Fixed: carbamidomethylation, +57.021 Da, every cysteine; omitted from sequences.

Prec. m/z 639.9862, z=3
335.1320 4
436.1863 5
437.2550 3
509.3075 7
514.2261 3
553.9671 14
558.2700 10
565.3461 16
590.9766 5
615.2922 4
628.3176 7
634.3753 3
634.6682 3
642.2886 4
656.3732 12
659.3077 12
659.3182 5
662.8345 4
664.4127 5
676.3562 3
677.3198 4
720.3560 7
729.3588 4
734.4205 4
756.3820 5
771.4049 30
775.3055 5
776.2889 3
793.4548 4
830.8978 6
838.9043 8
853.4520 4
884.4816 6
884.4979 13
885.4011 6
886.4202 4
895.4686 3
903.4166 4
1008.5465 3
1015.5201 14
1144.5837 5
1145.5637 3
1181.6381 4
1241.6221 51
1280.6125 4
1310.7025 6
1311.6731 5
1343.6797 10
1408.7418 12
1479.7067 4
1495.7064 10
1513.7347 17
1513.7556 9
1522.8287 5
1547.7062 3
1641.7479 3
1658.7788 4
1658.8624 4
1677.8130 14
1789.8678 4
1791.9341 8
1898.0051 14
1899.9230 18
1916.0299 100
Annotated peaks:
- y4, 509.3075
- y5 +F, 656.3732
- y6 +D, 771.4049
- y7 +I, 884.4816
- y8 +M, 1015.5201
- y9 +E, 1144.5837
- y10 +P, 1241.6221
- y13 +GNT, 1513.7347
- y14^2+ +Y, 838.9043
- y15 +I, 1789.8678
- b6, 677.3198
- b8 +PE, 903.4166
- b15^2+, 886.4202
- y11-H2O^2+, 662.8345
- y12-NH3^2+, 720.3560
- y13-H2O, 1495.7064
- y14-H2O, 1658.7788
- b5-H2O, 558.2700
- b6-H2O, 659.3182
- b7-H2O, 756.3820
- b8-H2O, 885.4011
- int. YGN, 335.1320
Leading candidate: QIYGNTPEMIDFFSKK, probability 99%
Error: +1.3 ppm
Intensity explained: 38%
Order not shown by the fragments: G4-T6, F13-K15
Probable co-eluting peptide: KEHLVEATNTEVKVYR/3 at m/z 639.35, with y4 565.3461, y5 664.4127, y6 793.4548, y8 1008.5465, y12 1408.7418

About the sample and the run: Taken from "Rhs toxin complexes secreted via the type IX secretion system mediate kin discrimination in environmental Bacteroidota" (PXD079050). The specimen is from Chryseobacterium nematophagum. The sample: material: culture supernatant (secreted proteins); genotype: wild type; time: overnight culture; extract: TCA precipitation. Proteolysis: trypsin. Source instrument: timsTOF HT.